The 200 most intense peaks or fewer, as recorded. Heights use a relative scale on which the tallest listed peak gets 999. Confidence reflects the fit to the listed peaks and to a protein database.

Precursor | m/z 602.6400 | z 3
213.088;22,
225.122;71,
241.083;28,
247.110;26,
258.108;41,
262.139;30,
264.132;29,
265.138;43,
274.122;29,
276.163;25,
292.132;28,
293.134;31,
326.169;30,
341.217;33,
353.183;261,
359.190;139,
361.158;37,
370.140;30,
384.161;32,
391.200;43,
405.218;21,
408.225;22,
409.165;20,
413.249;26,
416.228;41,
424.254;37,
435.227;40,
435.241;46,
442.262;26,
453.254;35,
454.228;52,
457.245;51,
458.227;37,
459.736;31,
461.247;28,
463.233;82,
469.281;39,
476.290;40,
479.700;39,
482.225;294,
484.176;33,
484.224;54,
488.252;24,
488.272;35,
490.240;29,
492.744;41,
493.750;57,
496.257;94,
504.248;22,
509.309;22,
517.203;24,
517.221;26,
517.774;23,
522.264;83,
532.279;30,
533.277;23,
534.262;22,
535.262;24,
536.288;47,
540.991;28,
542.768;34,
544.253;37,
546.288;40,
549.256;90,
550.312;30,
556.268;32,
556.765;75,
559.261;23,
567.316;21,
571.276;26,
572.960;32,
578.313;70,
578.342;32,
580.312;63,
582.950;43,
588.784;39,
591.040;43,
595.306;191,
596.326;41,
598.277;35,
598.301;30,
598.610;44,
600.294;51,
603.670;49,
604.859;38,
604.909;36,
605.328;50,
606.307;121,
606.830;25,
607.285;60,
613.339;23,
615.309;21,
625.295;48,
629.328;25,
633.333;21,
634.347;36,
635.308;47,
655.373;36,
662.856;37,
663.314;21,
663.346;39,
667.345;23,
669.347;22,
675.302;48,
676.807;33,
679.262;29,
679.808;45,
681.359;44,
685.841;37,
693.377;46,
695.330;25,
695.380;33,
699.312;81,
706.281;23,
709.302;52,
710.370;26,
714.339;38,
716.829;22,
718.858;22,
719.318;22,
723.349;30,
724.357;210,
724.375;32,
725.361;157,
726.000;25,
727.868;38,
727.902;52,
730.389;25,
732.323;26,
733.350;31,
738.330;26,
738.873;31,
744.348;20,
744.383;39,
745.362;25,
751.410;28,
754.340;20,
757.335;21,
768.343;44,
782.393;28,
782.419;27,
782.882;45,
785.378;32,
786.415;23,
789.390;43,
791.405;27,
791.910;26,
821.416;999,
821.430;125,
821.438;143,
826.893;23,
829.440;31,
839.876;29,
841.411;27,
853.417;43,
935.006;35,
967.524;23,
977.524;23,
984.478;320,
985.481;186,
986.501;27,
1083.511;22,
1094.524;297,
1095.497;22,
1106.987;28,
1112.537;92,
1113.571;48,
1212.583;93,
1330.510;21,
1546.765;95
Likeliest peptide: (pyro)-ELQELVQYPVEHPDK
Assignment confidence: 0.75
Alternatives: none
What each peak is: y2 +DK = 262.139, y3 +P = 359.190, y4 +H = 496.257, y5 +E = 625.295, y6 +V = 724.357, y7 +P = 821.416, y8 +Y = 984.478, y8^2 = 492.744, y9 +Q = 1112.537, y9^2 = 556.765, y10^2 +V = 606.307, y11^2 +L = 662.856, y13^2 +QE = 791.405, b2 +(pyro)-EL = 225.122, b3 +Q = 353.183, b4 +E = 482.225, b5 +L = 595.306, y5-H2O = 607.285, y8-NH3^2 = 484.224, y9-H2O = 1094.524, y9-NH3 = 1095.497, y12-NH3^2 = 718.858, y13-H2O^2 = 782.393, y13-NH3^2 = 782.882, a4 = 454.228, a5 = 567.316, internal PD = 213.088, internal QE = 258.108, internal PVE = 326.169, internal LVQ = 341.217, internal VQY = 391.200, internal PVEH = 463.233, internal VQYP = 488.252, y6 13C = 725.361, y13^2 13C = 791.910, y8 13C = 985.481

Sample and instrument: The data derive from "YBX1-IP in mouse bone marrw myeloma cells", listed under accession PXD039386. The sample derives from Mus musculus. Experimental condition: material: bone marrow myeloma cells; treatment: immunoprecipitation with anti-YBX1 antibody; extract: YBX1 immunoprecipitate, in-gel trypsin digest. Protease: trypsin. Instrument: Q Exactive HF (fragmentation by CID).